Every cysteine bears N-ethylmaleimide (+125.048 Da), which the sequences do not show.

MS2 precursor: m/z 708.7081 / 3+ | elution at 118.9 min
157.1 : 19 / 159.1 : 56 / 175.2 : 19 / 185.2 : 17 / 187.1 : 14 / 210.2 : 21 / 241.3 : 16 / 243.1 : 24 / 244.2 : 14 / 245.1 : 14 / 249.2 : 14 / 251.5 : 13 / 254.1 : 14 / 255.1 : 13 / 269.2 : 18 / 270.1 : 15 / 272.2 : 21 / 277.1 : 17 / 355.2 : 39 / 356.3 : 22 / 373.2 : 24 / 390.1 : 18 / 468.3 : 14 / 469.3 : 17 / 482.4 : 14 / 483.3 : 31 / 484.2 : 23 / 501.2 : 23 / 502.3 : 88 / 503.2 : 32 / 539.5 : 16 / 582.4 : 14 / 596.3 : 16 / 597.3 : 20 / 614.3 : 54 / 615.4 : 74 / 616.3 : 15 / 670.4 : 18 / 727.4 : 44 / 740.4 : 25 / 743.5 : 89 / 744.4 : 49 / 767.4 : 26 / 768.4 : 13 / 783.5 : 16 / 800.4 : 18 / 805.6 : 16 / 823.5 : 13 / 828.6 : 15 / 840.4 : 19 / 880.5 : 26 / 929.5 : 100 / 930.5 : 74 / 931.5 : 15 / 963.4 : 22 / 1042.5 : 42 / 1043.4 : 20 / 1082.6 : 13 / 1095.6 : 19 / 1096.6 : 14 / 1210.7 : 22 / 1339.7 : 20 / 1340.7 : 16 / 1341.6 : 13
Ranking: {"[+42.0106]-DNTQLLINQLWQLPTER": 0.85}
Modified residues: acetylation on the N-terminus | Calculated monoisotopic mass: 2123.1011 Da | Precursor mass error: +0.6 ppm | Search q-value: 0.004 | Source protein: Ribosome biogenesis regulatory protein homolog (RRS1, Q15050) | Protein's organism: Homo sapiens
Assigned peaks:
157.1 : 19 y1-18 / 159.1 : 56 imm W / 175.2 : 19 y1 / 185.2 : 17 ? / 187.1 : 14 ? / 210.2 : 21 ? / 241.3 : 16 ? / 243.1 : 24 ? / 244.2 : 14 ? / 245.1 : 14 ? / 249.2 : 14 ? / 251.5 : 13 ? / 254.1 : 14 b2-18 / 255.1 : 13 ? / 269.2 : 18 ? / 270.1 : 15 ? / 272.2 : 21 b2 / 277.1 : 17 ? / 355.2 : 39 b3-18 / 356.3 : 22 ? / 373.2 : 24 b3 / 390.1 : 18 ? / 468.3 : 14 ? / 469.3 : 17 ? / 482.4 : 14 ? / 483.3 : 31 b4-18 / 484.2 : 23 ? / 501.2 : 23 b4 / 502.3 : 88 y4 / 503.2 : 32 y4 13C / 539.5 : 16 ? / 582.4 : 14 ? / 596.3 : 16 b5-18 / 597.3 : 20 b5-17 or y5-18 / 614.3 : 54 b5 / 615.4 : 74 y5 / 616.3 : 15 y5 13C / 670.4 : 18 ? / 727.4 : 44 b6 / 740.4 : 25 ? / 743.5 : 89 y6 / 744.4 : 49 y6 13C / 767.4 : 26 ? / 768.4 : 13 ? / 783.5 : 16 ? / 800.4 : 18 ? / 805.6 : 16 ? / 823.5 : 13 b7-17 / 828.6 : 15 ? / 840.4 : 19 b7 / 880.5 : 26 ? / 929.5 : 100 y7 / 930.5 : 74 y7 13C / 931.5 : 15 ? / 963.4 : 22 ? / 1042.5 : 42 y8 / 1043.4 : 20 y8 13C / 1082.6 : 13 b9 / 1095.6 : 19 ? / 1096.6 : 14 ? / 1210.7 : 22 ? / 1339.7 : 20 ? / 1340.7 : 16 ? / 1341.6 : 13 ?

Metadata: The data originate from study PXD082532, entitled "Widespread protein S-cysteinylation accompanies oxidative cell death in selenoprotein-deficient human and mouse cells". The study covers Homo sapiens and Mus musculus. Sample details: extract: in-gel tryptic digest. Digestion was done with trypsin. Spectra from Orbitrap Fusion Lumos, fragmentation method HCD. MS2 resolution: low (0.5 m/z tolerance).